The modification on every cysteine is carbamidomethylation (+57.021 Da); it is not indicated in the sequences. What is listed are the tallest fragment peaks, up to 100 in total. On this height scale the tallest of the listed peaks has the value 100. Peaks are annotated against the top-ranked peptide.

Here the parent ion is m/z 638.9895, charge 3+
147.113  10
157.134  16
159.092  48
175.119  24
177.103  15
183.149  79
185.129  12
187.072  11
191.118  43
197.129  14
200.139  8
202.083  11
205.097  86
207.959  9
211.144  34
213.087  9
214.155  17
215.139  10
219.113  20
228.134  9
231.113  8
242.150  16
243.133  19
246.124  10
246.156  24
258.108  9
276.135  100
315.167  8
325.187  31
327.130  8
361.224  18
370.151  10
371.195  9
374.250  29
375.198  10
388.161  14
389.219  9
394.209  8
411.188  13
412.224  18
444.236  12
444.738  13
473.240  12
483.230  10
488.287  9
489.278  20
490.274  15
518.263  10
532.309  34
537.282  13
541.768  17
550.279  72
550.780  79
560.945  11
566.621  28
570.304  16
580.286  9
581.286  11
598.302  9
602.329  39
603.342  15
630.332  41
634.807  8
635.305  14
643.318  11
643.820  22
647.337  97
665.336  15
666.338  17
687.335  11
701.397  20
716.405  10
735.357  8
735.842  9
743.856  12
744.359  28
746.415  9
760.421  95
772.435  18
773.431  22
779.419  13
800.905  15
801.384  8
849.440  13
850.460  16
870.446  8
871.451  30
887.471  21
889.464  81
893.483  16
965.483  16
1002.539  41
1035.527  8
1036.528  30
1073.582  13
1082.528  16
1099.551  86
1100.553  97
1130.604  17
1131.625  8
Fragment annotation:
y1+: 175.119
y2+: 246.156
y3+: 374.250
y4+: 489.278
y6+: 716.405
y7+: 773.431
y8+: 887.471
y8++: 444.236
y10+: 1099.551
y10++: 550.279
y11++: 643.318
y13++: 743.856
b2+: 219.113
y8-NH3+: 870.446
y10-NH3+: 1082.528
y10-NH3++: 541.768
y11-NH3++: 634.807
a2+: 191.118
LNS internal: 315.167
PLN internal: 325.187
PDN internal: 327.130
NSW-H2O internal: 370.151
NSW internal: 388.161
PLNSW internal: 598.302
imm(W): 159.092
y8++ 13C: 444.738
y10++ 13C: 550.780
y10+ 13C: 1100.553
Leading candidate: FAPLNSWPDNGNLDKAR - 0.99
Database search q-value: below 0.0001
Protein match: Catalase-peroxidase (katG, A0AA40UYB2)
Protein positions: 113-129
Stretches of unproven order: F1-A2, P3-L4, N5-S6, P8-D9, N12-L13
Probable second peptide in the scan: RIEVGKENTTIIDGAGEAVNIEAR, charge 4, m/z 639.59; its peaks: y3+ 375.198, y4+ 488.287, y5+ 602.329, y6+ 701.397, y7+ 772.435

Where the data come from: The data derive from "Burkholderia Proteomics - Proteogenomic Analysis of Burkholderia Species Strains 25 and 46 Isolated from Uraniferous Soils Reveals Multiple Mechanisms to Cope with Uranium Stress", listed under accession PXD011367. Source species: Burkholderia sp. H5.7(2011). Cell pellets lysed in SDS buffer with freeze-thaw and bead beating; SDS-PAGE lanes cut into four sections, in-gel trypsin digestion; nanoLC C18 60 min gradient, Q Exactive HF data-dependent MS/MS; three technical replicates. Experimental condition: strain: SRS-46; genome: SAMN08567954; material: cells; treatment: untreated (no uranium); dose: 0 µM uranium; time: 1 day; medium: 4 M medium with 0.04% yeast extract. Protein cleavage by trypsin.